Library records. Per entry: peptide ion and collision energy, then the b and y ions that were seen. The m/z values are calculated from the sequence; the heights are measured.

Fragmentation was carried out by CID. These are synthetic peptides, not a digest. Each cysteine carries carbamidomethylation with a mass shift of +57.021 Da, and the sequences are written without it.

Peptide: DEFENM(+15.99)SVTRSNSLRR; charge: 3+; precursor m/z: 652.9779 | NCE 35
- 245.077 50 <b2>
- 544.818 100 <y9(2+)>
- 588.334 75 <y10(2+)>
- 635.231 75 <b5>
- 645.379 25 <y5>
- 718.873 75 <y12(2+)>
- 783.394 75 <y13(2+)>
- 856.928 100 <y14(2+)>
- 869.298 25 <b7>
- 891.907 75 <b15(2+)>

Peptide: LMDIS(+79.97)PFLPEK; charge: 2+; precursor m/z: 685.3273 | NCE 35
- 245.132 14 <b2>
- 276.155 2 <y2>
- 317.184 1 <y5(2+)>
- 360.159 28 <b3>
- 365.710 2 <y6(2+)>
- 373.208 100 <y3>
- 449.210 1 <y7(2+)>
- 473.243 7 <b4>
- 486.292 16 <y4>
- 505.752 4 <y8(2+)>
- 563.265 9 <y9(2+)>
- 628.785 39 <y10(2+)>
- 633.361 7 <y5>
- 640.241 15 <b5>
- 730.413 32 <y6>
- 884.362 5 <b7>
- 897.412 40 <y7>
- 997.446 18 <b8>
- 1010.496 21 <y8>
- 1125.523 50 <y9>
- 1223.542 6 <b10>
- 1256.563 2 <y10>

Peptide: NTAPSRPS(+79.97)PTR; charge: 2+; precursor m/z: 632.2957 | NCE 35
- 216.098 18 <b2>
- 276.167 1 <y2>
- 287.135 4 <b3>
- 373.219 100 <y3>
- 384.188 2 <b4>
- 440.705 27 <y7(2+)>
- 446.190 4 <b8(2+)>
- 471.220 1 <b5>
- 489.232 69 <y8(2+)>
- 524.750 38 <y9(2+)>
- 540.218 11 <y4>
- 545.240 4 <b10(2+)>
- 575.274 42 <y10(2+)>
- 627.321 13 <b6>
- 637.271 3 <y5>
- 793.372 87 <y6>
- 880.404 3 <y7>
- 891.372 11 <b8>
- 977.456 43 <y8>
- 1048.494 3 <y9>
- 1089.472 3 <b10>

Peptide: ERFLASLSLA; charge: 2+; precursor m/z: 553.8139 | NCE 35
- 203.139 11 <y2>
- 286.151 5 <b2>
- 290.171 16 <y3>
- 403.255 11 <y4>
- 409.232 5 <b7(2+)>
- 452.748 32 <b8(2+)>
- 489.293 8 <y9(2+)>
- 490.287 24 <y5>
- 509.290 100 <b9(2+)>
- 546.303 14 <b4>
- 617.341 22 <b5>
- 674.408 3 <y7>
- 704.373 14 <b6>
- 817.457 46 <b7>
- 821.477 8 <y8>
- 904.489 65 <b8>

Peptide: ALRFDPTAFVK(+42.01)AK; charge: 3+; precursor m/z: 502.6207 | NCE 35
- 147.113 2 <y1>
- 171.118 1 <b3(2+)>
- 185.128 2 <b2>
- 218.150 5 <y2>
- 244.653 4 <b4(2+)>
- 302.166 6 <b5(2+)>
- 317.700 34 <y5(2+)>
- 341.230 1 <b3>
- 350.692 2 <b6(2+)>
- 353.218 27 <y6(2+)>
- 388.255 36 <y3>
- 401.216 35 <b7(2+)>
- 403.742 3 <y7(2+)>
- 436.735 100 <b8(2+)>
- 452.269 11 <y8(2+)>
- 487.324 59 <y4>
- 488.298 16 <b4>
- 510.269 27 <b9(2+)>
- 559.803 36 <b10(2+)>
- 603.325 12 <b5>
- 634.392 77 <y5>
- 644.856 19 <b11(2+)>
- 661.367 4 <y11(2+)>
- 680.375 13 <b12(2+)>
- 700.378 1 <b6>
- 705.429 31 <y6>
- 717.909 3 <y12(2+)>
- 801.425 19 <b7>
- 872.462 17 <b8>
- 903.530 1 <y8>
- 1019.531 2 <b9>

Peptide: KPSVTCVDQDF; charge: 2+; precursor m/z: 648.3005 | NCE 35
- 226.155 8 <b2>
- 281.113 18 <y2>
- 313.187 3 <b3>
- 386.705 2 <b7(2+)>
- 409.172 9 <y3>
- 412.255 28 <b4>
- 444.218 5 <b8(2+)>
- 508.247 10 <b9(2+)>
- 513.303 18 <b5>
- 524.199 21 <y4>
- 565.761 100 <b10(2+)>
- 623.267 8 <y5>
- 673.334 14 <b6>
- 772.402 80 <b7>
- 783.298 12 <y6>
- 884.345 22 <y7>
- 887.429 44 <b8>
- 983.414 2 <y8>
- 1015.488 50 <b9>
- 1070.446 4 <y9>
- 1130.515 17 <b10>
- 1167.499 2 <y10>

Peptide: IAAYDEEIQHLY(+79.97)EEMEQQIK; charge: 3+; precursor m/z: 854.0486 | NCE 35
- 256.166 1 <b3>
- 419.229 2 <b4>
- 516.314 3 <y4>
- 534.256 2 <b5>
- 585.775 2 <b10(2+)>
- 642.317 3 <b11(2+)>
- 645.357 7 <y5>
- 663.298 2 <b6>
- 695.802 2 <y10(2+)>
- 763.832 15 <b12(2+)>
- 776.397 6 <y6>
- 792.341 4 <b7>
- 828.353 9 <b13(2+)>
- 884.902 11 <y13(2+)>
- 892.874 5 <b14(2+)>
- 905.425 6 <b8>
- 949.424 7 <y14(2+)>
- 958.395 2 <b15(2+)>
- 1013.945 14 <y15(2+)>
- 1022.916 5 <b16(2+)>
- 1033.484 3 <b9>
- 1034.482 9 <y8>
- 1071.458 43 <y16(2+)>
- 1086.945 4 <b17(2+)>
- 1150.974 6 <b18(2+)>
- 1152.990 45 <y17(2+)>
- 1170.543 1 <b10>
- 1188.509 100 <y18(2+)>
- 1207.516 16 <b19(2+)>
- 1224.027 23 <y19(2+)>
- 1277.512 5 <y9>
- 1390.596 1 <y10>

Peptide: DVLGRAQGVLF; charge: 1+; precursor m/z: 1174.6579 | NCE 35
- 541.309 5 <b5>
- 612.346 2 <b6>
- 740.405 2 <b7>
- 790.457 2 <y7>
- 797.426 2 <b8>
- 847.478 3 <y8>
- 896.495 5 <b9>
- 960.562 4 <y9>
- 1009.579 14 <b10>
- 1059.631 100 <y10>

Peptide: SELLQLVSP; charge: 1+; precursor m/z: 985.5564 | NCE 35
- 443.250 1 <b4>
- 571.309 3 <b5>
- 684.393 12 <b6>
- 783.461 61 <b7>
- 870.493 100 <b8>

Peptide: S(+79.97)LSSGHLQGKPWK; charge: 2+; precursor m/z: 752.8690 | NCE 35
- 281.090 2 <b2>
- 325.121 1 <b6(2+)>
- 333.192 6 <y2>
- 368.122 2 <b3>
- 430.245 74 <y3>
- 455.154 1 <b4>
- 497.285 5 <y8(2+)>
- 512.175 1 <b5>
- 525.796 11 <y9(2+)>
- 538.250 3 <b10(2+)>
- 558.340 6 <y4>
- 569.312 36 <y10(2+)>
- 586.777 14 <b11(2+)>
- 612.828 100 <y11(2+)>
- 615.361 31 <y5>
- 649.234 11 <b6>
- 669.370 74 <y12(2+)>
- 679.816 19 <b12(2+)>
- 743.420 72 <y6>
- 762.318 5 <b7>
- 856.504 23 <y7>
- 890.377 17 <b8>
- 947.398 6 <b9>
- 993.563 10 <y8>
- 1050.584 8 <y9>
- 1075.493 34 <b10>
- 1137.616 6 <y10>
- 1172.546 1 <b11>
- 1358.625 4 <b12>

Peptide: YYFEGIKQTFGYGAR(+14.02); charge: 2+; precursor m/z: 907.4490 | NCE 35
- 317.193 4 <y3>
- 327.134 10 <b2>
- 393.201 1 <y7(2+)>
- 474.202 5 <b3>
- 480.257 4 <y4>
- 521.277 5 <y9(2+)>
- 537.278 20 <y5>
- 577.819 1 <y10(2+)>
- 603.245 4 <b4>
- 606.330 15 <y11(2+)>
- 639.314 1 <b10(2+)>
- 660.266 7 <b5>
- 667.824 1 <b11(2+)>
- 670.852 19 <y12(2+)>
- 684.346 24 <y6>
- 744.386 70 <y13(2+)>
- 773.350 15 <b6>
- 785.394 52 <y7>
- 825.917 17 <y14(2+)>
- 913.453 29 <y8>
- 1029.504 14 <b8>
- 1041.548 100 <y9>
- 1130.552 6 <b9>
- 1154.632 12 <y10>
- 1211.653 48 <y11>
- 1277.620 5 <b10>
- 1334.642 2 <b11>
- 1340.696 11 <y12>
- 1487.764 6 <y13>
- 1497.705 4 <b12>
- 1554.726 1 <b13>
- 1625.763 3 <b14>

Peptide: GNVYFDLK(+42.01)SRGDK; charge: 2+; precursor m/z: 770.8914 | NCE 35
- 262.140 2 <y2>
- 271.140 17 <b3>
- 319.161 12 <y3>
- 423.246 5 <y7(2+)>
- 434.203 18 <b4>
- 475.262 9 <y4>
- 480.759 6 <y8(2+)>
- 490.248 1 <b8(2+)>
- 533.764 1 <b9(2+)>
- 554.293 25 <y9(2+)>
- 562.294 42 <y5>
- 581.272 13 <b5>
- 611.814 4 <b10(2+)>
- 635.825 77 <y10(2+)>
- 640.325 8 <b11(2+)>
- 685.359 50 <y11(2+)>
- 696.299 24 <b6>
- 697.839 12 <b12(2+)>
- 732.400 51 <y6>
- 742.381 28 <y12(2+)>
- 809.383 6 <b7>
- 845.484 100 <y7>
- 960.511 73 <y8>
- 979.488 17 <b8>
- 1066.520 2 <b9>
- 1107.579 97 <y9>
- 1222.621 26 <b10>
- 1270.643 45 <y10>
- 1279.643 7 <b11>
- 1369.711 5 <y11>
- 1394.670 43 <b12>

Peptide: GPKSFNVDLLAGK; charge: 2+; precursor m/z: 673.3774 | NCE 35
- 204.134 15 <y2>
- 358.221 2 <y7(2+)>
- 365.698 2 <b7(2+)>
- 415.243 2 <y8(2+)>
- 479.753 25 <b9(2+)>
- 488.777 22 <y9(2+)>
- 501.340 3 <y5>
- 517.277 76 <b5>
- 532.293 3 <y10(2+)>
- 536.295 5 <b10(2+)>
- 571.814 7 <b11(2+)>
- 596.340 3 <y11(2+)>
- 600.325 1 <b12(2+)>
- 616.366 100 <y6>
- 631.320 10 <b6>
- 644.867 49 <y12(2+)>
- 715.435 19 <y7>
- 730.388 4 <b7>
- 829.478 19 <y8>
- 845.415 1 <b8>
- 958.499 1 <b9>
- 1063.578 1 <y10>
- 1142.620 28 <b11>
- 1199.642 8 <b12>